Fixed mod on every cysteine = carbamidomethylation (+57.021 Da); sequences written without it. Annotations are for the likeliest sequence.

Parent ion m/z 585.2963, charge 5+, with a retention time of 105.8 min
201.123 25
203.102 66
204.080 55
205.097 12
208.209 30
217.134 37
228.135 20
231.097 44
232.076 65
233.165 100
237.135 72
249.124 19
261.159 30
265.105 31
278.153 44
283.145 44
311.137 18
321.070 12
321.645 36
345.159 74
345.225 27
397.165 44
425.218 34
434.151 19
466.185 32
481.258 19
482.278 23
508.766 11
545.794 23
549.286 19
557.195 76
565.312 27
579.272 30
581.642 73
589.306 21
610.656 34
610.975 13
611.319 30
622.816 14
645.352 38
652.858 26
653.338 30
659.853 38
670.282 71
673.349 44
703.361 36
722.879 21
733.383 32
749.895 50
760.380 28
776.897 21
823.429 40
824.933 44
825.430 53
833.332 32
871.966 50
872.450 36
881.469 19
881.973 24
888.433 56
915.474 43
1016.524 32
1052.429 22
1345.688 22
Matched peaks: b(2) = 237.135, y(2) = 278.153, b(3) = 397.165, y(3) = 425.218, internal-CCL = 434.151, y(12)(3+) = 481.258, y(14)(3+) = 549.286, b(4) = 557.195, y(15)(3+) = 581.642, y(16)(3+) = 610.656, y(11)(2+) = 652.858, y(5) = 653.338, b(5) = 670.282, y(13)(2+) = 749.895, y(14)(2+) = 823.429, b(6) = 833.332, y(15)(2+) = 871.966, y(16)(2+) = 915.474
Sequences that fit:
- VHCCLYFISPFGHGLRPLDVEFMK, probability 0.99
PTMs: only the fixed ones
Formula: C135H200N34O33S3
Monoisotopic mass: 2921.4179 Da
Mass error: +9.3 ppm
Backbone bonds with an ion: 14 of 23
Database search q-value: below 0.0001
Residues the ladder does not order: V1-H2, F7-I8, G14-D19, V20-E21, M23-K24

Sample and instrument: The sample originates from Felis catus. Experimental condition: material: brain tissue; health: healthy. Digestion enzyme: trypsin. The instrument was Q Exactive HF, and the fragmentation method was HCD.